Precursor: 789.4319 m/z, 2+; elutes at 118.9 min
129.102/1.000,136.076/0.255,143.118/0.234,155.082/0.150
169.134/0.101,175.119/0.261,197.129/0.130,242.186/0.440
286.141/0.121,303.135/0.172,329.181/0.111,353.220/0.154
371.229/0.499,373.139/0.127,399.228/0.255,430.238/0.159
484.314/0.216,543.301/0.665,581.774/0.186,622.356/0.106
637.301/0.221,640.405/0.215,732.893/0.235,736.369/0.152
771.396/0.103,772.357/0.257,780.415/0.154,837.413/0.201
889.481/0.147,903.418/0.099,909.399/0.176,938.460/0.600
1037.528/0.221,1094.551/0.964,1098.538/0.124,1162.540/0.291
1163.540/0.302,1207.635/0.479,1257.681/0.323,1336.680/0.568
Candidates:
* LKEIGVTTVMTTER (0.99)
Modifications: none
Molecular formula: C67H120N18O23S
Precursor error: -0.1 ppm
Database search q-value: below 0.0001
Measured neutral mass: 1576.849 Da
Residues the ladder does not order: M10-E13
Peak labels:
129.102/1.000 n/a,136.076/0.255 n/a,143.118/0.234 n/a,155.082/0.150 n/a
169.134/0.101 n/a,175.119/0.261 y1,197.129/0.130 n/a,242.186/0.440 b2
286.141/0.121 n/a,303.135/0.172 n/a,329.181/0.111 n/a,353.220/0.154 b3-H2O
371.229/0.499 b3,373.139/0.127 n/a,399.228/0.255 int EIGV,430.238/0.159 n/a
484.314/0.216 b4,543.301/0.665 n/a,581.774/0.186 n/a,622.356/0.106 n/a
637.301/0.221 y5,640.405/0.215 b6,732.893/0.235 y13^2+,736.369/0.152 y6
771.396/0.103 n/a,772.357/0.257 n/a,780.415/0.154 n/a,837.413/0.201 y7
889.481/0.147 n/a,903.418/0.099 n/a,909.399/0.176 n/a,938.460/0.600 y8
1037.528/0.221 y9,1094.551/0.964 y10,1098.538/0.124 n/a,1162.540/0.291 n/a
1163.540/0.302 n/a,1207.635/0.479 y11,1257.681/0.323 b12-NH3,1336.680/0.568 y12

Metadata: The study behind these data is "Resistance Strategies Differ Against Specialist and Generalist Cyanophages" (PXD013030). Conditions of this sample: organism: Synechococcus; treatment: cyanophage infection. The protease here was trypsin. Acquired on Q Exactive with HCD.